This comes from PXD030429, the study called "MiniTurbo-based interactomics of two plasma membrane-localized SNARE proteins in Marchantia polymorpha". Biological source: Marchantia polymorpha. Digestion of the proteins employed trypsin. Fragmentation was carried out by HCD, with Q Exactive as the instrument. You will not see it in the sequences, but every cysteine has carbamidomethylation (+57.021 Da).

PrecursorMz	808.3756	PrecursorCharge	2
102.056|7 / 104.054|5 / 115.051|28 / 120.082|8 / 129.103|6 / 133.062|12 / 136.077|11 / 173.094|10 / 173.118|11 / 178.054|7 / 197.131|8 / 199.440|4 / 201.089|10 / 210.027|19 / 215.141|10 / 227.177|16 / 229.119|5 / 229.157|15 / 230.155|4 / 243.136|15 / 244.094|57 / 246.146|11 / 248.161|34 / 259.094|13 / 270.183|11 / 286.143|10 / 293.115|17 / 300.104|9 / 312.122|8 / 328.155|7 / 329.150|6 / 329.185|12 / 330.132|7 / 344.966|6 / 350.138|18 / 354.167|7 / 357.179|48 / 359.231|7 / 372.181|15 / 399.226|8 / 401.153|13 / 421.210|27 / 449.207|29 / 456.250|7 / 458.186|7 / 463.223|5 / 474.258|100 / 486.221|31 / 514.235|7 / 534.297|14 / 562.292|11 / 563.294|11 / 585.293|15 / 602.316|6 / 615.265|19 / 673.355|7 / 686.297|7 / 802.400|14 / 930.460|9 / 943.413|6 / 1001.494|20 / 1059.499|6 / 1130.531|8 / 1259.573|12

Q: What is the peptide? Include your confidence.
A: [+43.0058]-AEIEEAQEAQPETK [good, 90%]

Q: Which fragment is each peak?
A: imm(E) = 102.056, b1 = 115.051, y1-H2O = 129.103, EA-CO internal = 173.094, EA internal = 201.089, EI-CO internal = 215.141, EI internal = 243.136, b2 = 244.094, y2 = 248.161, EE internal = 259.094, EEA-H2O internal = 312.122, EAQ internal = 329.150, a3 = 329.185, EEA internal = 330.132, EIE-H2O internal = 354.167, b3 = 357.179, EIE internal = 372.181, y4-H2O = 456.250, y4 = 474.258, b4 = 486.221, y5-NH3 = 585.293, y5 = 602.316, b5 = 615.265, y6 = 673.355, b6 = 686.297, y7 = 802.400, y8 = 930.460, b8 = 943.413, y9 = 1001.494, y10 = 1130.531, y11 = 1259.573